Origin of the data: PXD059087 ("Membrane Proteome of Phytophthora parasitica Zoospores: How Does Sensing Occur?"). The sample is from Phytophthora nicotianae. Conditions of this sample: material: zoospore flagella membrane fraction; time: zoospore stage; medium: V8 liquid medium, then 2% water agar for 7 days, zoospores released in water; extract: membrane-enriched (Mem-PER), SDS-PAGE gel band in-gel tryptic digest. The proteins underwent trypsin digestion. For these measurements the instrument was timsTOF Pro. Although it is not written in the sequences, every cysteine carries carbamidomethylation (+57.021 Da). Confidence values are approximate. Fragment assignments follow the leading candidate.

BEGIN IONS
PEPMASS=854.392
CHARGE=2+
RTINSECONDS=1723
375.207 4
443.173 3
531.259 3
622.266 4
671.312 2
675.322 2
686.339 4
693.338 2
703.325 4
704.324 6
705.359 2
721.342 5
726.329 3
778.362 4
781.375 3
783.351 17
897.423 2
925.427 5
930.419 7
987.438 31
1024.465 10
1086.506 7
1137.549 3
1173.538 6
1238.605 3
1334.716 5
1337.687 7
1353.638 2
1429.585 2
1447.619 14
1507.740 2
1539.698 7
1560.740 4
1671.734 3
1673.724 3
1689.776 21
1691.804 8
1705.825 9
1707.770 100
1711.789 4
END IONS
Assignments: parent = 1707.77; y9 = 987.44; y7 = 783.35; y13 = 1447.62; y8 = 930.42; y10 = 1086.51; b6-NH3 = 704.32; y11 = 1173.54; b6 = 721.34; b8 = 925.43; b7 = 778.36; b6-H2O = 703.33; b5 = 622.27; b3 = 375.21; y6 = 726.33; y13-H2O = 1429.59; a6 = 693.34
Possible peptides:
1. FLNCSVGFGGSCFQK: near certain
PTMs: only the fixed ones
Formula: C75H110N20O22S2
Calculated mass: 1706.7545 Da
Explained intensity: 66%
Species: Phytophthora nicotianae
Measured neutral mass: 1706.769 Da
Order not fixed by the main ion series: F1-L2, G10-K15